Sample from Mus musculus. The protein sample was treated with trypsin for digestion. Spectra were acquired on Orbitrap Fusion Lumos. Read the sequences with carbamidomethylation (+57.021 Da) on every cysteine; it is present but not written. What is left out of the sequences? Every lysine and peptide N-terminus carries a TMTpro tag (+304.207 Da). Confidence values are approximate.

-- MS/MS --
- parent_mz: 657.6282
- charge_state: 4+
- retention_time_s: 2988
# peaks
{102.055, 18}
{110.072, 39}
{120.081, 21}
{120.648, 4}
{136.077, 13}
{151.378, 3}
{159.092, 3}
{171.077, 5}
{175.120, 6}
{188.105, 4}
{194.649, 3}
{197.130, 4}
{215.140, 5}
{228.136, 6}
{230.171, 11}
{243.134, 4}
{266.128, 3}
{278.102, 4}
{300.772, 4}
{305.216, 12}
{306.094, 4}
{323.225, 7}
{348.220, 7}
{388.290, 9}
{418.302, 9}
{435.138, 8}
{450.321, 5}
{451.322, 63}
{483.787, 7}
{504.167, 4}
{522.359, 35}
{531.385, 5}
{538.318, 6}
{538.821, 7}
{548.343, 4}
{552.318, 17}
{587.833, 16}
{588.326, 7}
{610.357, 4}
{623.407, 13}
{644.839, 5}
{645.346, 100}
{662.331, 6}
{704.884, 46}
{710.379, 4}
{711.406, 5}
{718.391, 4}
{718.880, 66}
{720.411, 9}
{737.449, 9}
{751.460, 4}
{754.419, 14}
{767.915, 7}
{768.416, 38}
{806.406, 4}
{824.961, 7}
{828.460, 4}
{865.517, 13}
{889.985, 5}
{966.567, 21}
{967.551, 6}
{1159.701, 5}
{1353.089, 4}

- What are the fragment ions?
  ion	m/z
y1	451.322
y2	522.359
y3	623.407
y4	737.449
y13+++	588.326
b1	418.302
b2	531.385
b5	865.517
b6	966.567
b7++	552.318
b8++	587.833
b9++	645.346
b10++	718.880
b11++	768.416
b12++	824.961
y7-NH3++	538.318
y11-NH3++	754.419
int. LE-CO	215.140
int. LN	228.136
int. LE	243.134
imm(E)	102.055
imm(H)	110.072
imm(F)	120.081
imm(Y)	136.077
cleaved tag	305.216
y7-NH3++ iso1	538.821

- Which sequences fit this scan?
  LLGYNTHADFVLELNTAK, probability 0.99

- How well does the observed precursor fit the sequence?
  Expected m/z 657.6227; deviation +8.4 ppm.